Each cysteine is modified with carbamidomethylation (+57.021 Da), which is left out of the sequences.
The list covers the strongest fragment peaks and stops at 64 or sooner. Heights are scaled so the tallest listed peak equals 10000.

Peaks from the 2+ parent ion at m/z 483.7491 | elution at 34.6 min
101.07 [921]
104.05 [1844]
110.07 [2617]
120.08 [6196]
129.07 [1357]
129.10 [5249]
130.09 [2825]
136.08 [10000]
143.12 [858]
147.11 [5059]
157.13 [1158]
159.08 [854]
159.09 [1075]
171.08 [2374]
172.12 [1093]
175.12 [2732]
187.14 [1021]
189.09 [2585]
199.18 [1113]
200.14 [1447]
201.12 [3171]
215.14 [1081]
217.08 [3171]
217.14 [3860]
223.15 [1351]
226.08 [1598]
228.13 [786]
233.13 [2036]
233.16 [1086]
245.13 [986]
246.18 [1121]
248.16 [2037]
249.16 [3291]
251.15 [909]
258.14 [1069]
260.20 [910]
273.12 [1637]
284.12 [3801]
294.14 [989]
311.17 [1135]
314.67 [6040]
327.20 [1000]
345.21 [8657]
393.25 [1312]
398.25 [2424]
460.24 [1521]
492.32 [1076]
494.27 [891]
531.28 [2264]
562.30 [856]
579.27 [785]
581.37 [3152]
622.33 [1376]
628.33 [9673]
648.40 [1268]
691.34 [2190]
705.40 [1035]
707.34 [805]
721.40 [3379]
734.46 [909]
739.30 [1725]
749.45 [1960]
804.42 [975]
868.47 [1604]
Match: [-17.0265]-QNLPADPTK
How sure: 0.99
Next best: n/a
Molecular formula: C42H67N11O15
Monoisotopic mass: 965.4818 Da
Precursor error: +1.9 ppm
Matched intensity: 36%
Bonds covered: 7 of 8
From protein: Nascent polypeptide-associated complex subunit alpha, muscle-specific form-like isoform X1 (LOC116289450, A0A6P8H9N4)
Protein positions: 562-570
Neutral mass: 965.484 Da
Residues the ladder does not order: Q1-N2
Explained peaks: 147.11 y1; 248.16 y2; 345.21 y3; 460.24 y4; 531.28 y5; 628.33 y6; 314.67 y6²⁺; 226.08 b2; 129.10 y1-H2O; 130.09 y1-NH3; 327.20 y3-H2O; 311.17 a3; 284.12 internal PAD; 101.07 imm. Q

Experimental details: Sample species: Actinia fragacea. Sample conditions: material: nematocysts; extract: SDT buffer protein extract, trypsin digest. Proteolysis: trypsin. Instrument for these spectra: Q Exactive HF.